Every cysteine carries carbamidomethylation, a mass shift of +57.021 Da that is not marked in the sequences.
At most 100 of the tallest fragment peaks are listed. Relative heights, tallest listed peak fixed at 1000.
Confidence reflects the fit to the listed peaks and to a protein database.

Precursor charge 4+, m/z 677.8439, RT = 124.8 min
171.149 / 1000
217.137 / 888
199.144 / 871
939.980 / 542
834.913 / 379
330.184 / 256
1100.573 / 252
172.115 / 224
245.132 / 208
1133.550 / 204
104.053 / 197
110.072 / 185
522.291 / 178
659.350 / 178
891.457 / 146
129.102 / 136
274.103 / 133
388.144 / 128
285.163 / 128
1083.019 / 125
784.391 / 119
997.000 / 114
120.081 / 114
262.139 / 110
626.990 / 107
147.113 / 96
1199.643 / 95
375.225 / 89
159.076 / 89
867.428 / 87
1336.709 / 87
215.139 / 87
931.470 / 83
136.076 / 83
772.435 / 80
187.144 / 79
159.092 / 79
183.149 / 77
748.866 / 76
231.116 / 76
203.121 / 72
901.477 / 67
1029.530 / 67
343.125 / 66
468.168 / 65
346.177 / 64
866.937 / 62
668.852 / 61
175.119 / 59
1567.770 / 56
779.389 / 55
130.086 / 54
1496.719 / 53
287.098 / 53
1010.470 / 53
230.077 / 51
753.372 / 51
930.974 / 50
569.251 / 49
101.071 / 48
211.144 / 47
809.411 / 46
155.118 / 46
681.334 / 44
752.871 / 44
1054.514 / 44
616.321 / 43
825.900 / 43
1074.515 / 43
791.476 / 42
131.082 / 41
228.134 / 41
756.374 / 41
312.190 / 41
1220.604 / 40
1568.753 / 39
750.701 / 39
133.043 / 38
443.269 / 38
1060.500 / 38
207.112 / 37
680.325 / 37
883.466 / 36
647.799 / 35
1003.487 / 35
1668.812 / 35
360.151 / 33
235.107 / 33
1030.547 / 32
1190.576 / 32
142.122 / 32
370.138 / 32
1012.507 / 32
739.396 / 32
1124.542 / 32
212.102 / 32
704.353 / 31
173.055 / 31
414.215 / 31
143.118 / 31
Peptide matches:
#1 VVMITGDNPLTACHVAQELHFIDK (prob. 99%)
Molecular formula: C119H190N32O36S2; Calculated monoisotopic mass: 2707.3462 Da; Precursor error: +0.1 ppm; Bonds covered: 22 of 23; Observed mass: 2707.346 Da
Fragment matches: 101.071 Imm-Q; 104.053 Imm-M; 110.072 Imm-H; 120.081 Imm-F; 129.102 y(1)-H2O; 130.086 y(1)-NH3; 131.082 internal TG-CO; 133.043 Imm-C(cam); 147.113 y(1); 159.076 internal TG; 171.149 a(2); 173.055 internal GD; 183.149 internal PL-CO; 187.144 internal IT-CO; 199.144 b(2); 203.121 internal VM-CO; 211.144 internal PL; 212.102 internal NP; 215.139 internal IT; 217.137 internal MI-CO; 230.077 internal DN; 231.116 internal VM; 245.132 internal MI; 262.139 y(2); 274.103 internal TGD; 287.098 internal GDN; 312.190 internal PLT; 330.184 b(3); 346.177 internal MIT; 375.225 y(3); 388.144 internal TGDN; 443.269 b(4); 522.291 y(4); 626.990 y(16)^3; 659.350 y(5); 668.852 y(11)^2; 748.866 y(12)^2; 772.435 y(6); 784.391 y(13)^2; 825.900 y(14)-H2O^2; 834.913 y(14)^2; 883.466 y(7)-H2O; 891.457 y(15)^2; 901.477 y(7); 930.974 y(16)-H2O^2; 931.470 y(16)-NH3^2; 939.980 y(16)^2; 997.000 y(17)^2; 1012.507 y(8)-NH3; 1029.530 y(8); 1054.514 y(18)^2; 1074.515 y(19)-NH3^2; 1083.019 y(19)^2; 1100.573 y(9); 1124.542 y(20)-H2O^2; 1133.550 y(20)^2; 1199.643 y(10); 1336.709 y(11); 1496.719 y(12); 1567.770 y(13); 1668.812 y(14)

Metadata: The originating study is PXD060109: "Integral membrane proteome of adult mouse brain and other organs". The sample was taken from Mus musculus. Sample details: genotype: wild type; material: spleen; extract: integral membrane fraction (carbonate-extracted); time: adult. The digest was prepared with trypsin.